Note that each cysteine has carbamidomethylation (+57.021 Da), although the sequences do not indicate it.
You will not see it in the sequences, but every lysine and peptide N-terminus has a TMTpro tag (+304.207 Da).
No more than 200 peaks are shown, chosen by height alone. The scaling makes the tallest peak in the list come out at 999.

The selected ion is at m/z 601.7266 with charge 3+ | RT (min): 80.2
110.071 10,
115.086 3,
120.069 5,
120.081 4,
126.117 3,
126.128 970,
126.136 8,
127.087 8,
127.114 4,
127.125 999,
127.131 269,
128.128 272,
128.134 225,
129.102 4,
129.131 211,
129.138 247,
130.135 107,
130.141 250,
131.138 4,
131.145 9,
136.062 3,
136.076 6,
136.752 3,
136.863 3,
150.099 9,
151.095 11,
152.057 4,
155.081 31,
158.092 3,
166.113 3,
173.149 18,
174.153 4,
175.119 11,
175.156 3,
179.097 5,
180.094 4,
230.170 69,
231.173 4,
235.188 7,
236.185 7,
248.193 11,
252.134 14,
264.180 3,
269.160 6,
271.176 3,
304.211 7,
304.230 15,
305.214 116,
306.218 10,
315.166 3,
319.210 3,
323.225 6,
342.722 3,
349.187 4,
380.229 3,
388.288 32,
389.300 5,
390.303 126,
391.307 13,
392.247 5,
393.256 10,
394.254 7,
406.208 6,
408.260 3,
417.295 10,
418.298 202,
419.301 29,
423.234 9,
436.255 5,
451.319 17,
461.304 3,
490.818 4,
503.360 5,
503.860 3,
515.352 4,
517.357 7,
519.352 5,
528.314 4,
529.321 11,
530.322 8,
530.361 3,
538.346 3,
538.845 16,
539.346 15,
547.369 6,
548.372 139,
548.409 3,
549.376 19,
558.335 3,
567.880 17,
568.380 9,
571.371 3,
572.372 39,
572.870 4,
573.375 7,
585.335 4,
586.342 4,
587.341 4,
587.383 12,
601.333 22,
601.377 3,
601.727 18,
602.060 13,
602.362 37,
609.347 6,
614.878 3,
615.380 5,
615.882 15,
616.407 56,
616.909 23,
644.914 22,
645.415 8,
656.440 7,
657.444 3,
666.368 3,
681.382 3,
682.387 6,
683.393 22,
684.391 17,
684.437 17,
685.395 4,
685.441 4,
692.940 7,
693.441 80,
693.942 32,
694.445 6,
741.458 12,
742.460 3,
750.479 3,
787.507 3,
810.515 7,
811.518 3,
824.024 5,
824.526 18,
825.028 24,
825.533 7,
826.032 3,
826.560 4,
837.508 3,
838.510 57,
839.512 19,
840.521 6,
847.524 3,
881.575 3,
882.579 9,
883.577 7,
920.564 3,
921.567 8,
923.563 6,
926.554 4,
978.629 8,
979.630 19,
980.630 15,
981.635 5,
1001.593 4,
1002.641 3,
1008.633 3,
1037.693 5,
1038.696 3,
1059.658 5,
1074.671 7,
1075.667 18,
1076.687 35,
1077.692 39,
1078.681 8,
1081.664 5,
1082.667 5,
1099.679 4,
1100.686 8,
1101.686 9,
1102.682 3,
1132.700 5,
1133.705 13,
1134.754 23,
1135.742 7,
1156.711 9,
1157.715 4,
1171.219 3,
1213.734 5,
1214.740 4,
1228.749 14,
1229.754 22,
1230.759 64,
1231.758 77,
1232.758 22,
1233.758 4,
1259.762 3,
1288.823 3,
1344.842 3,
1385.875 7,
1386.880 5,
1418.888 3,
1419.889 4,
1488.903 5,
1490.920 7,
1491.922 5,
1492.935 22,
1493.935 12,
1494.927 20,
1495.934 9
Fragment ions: y1 +K (451.32) | y2 +P (548.37) | y4 +GK (1037.69) | y4^2+ (519.35) | y5 +P (1134.75) | y5^2+ (567.88) | y6^2+ +P (616.41) | y7 +G (1288.82) | y7^2+ (644.91) | y8 +P (1385.88) | y8^2+ (693.44) | b1 +L (418.30) | b2 +P (515.35) | b3 +G (572.37) | y2-H2O (530.36) | a1 (390.30) | precursor^3+ (601.73) | int(PGP) (252.13) | int(PGPP) (349.19) | int(PGPPG) (406.21) | int(PGK) (587.38) | int(PPGK) (684.44) | int(PGPPGK) (838.51) | whole tag (305.21) | reporter (126.12) | reporter (126.13) | reporter (126.14) | reporter (127.13) | reporter (127.13) | reporter (128.13) | reporter (128.13) | reporter (129.13) | reporter (129.14) | reporter (130.14) | reporter (130.14) | reporter (131.14) | reporter (131.15) | whole tag isotope (306.22) | a1 isotope (391.31) | b1 isotope (419.30) | y2 isotope (549.38) | y5^2+ isotope (568.38) | b3 isotope (573.38) | precursor^3+ isotope (602.06) | y6^2+ isotope (616.91) | y7^2+ isotope (645.42) | int(PPGK) isotope (685.44) | y8^2+ isotope (693.94) | y8^2+ 2nd isotope (694.45) | int(PGPPGK) isotope (839.51) | int(PGPPGK) 2nd isotope (840.52) | y4 isotope (1038.70) | y8 isotope (1386.88)
Putative IDs:
* LPGPPGKPK (0.99)
Elemental formula: C66[13C]21H146N14[15N]6O19
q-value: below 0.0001
Protein match: Titin (TTN, Q8WZ42)
Species: Homo sapiens

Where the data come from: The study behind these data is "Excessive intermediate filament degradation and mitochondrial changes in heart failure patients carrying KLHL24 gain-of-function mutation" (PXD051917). Derived from Homo sapiens. The peptides come from proteins digested with trypsin. Instrument used: Orbitrap Exploris 480. Fragmentation used: HCD.